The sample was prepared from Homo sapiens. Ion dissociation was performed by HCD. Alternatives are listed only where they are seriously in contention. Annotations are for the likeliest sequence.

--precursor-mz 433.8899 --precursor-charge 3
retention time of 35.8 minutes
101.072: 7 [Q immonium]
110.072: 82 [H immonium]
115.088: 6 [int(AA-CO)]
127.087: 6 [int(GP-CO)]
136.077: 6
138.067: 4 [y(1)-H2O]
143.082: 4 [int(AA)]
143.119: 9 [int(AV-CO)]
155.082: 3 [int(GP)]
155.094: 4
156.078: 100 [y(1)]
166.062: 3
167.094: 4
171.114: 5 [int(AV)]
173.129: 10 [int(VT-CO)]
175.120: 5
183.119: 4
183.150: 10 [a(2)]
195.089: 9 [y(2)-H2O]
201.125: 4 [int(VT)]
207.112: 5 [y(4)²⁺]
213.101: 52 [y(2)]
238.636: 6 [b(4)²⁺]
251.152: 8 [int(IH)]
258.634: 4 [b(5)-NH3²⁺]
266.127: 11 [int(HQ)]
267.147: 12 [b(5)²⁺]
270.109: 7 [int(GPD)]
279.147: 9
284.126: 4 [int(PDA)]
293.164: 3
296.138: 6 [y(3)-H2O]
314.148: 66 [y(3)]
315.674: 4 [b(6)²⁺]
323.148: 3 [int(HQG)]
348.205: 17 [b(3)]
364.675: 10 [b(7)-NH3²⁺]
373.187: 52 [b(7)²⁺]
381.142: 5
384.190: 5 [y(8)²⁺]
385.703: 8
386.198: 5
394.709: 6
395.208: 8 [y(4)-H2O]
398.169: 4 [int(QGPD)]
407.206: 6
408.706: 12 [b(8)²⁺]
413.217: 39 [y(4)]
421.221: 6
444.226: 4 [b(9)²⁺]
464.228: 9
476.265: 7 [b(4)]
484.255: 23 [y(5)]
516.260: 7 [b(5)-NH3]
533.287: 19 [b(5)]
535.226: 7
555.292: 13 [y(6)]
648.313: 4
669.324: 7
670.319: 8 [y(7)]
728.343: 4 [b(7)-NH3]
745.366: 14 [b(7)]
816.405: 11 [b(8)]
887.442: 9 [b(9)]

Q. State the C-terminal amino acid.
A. Histidine [H].

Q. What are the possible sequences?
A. PIHQGPDAAVTGH (99%)

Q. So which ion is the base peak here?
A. m/z 156.078, ion y(1), the last residue (H), charge 1+.

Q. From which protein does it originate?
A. Coatomer subunit beta (COPB1, P53618), residues 914 to 926.

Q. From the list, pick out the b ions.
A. b3, b4, b5, b6, b7, b8 and b9.